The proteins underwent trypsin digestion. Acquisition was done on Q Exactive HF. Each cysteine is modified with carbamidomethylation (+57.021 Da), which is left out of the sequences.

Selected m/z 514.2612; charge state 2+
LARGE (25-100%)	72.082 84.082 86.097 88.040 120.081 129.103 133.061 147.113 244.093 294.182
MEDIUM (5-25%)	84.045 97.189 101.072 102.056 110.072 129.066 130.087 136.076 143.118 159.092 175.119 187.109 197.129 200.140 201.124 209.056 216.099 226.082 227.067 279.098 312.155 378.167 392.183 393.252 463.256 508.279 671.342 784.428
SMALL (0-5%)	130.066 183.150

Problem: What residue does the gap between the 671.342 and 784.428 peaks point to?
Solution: They sit 113.086 apart, and that matches leucine or isoleucine (L/I) (residue mass 113.084).

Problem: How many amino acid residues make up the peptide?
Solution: A total of 8 residues.

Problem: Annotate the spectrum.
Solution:
147.11 → y1+ +K
294.18 → y2+ +F
393.25 → y3+ +V
508.28 → y4+ +D
671.34 → y5+ +Y
784.43 → y6+ +I
244.09 → b2+ +DQ
129.10 → y1-H2O+
130.09 → y1-NH3+
226.08 → b2-H2O+
227.07 → b2-NH3+
88.04 → a1+
216.10 → a2+
279.10 → int YD
378.17 → int YDV
392.18 → int IYD
72.08 → immonium V
84.05 → immonium Q-NH3
84.08 → immonium K-NH3
86.10 → immonium L/I
101.07 → immonium Q
120.08 → immonium F
136.08 → immonium Y

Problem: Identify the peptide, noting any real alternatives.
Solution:
1. DQIYDVFK (confidence 99%)

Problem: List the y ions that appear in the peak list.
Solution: y1, y2, y3, y4, y5 and y6.

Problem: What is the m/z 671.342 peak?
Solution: The signal at m/z 671.342 is annotated y5+: the last 5 residues (YDVFK), charge 1+.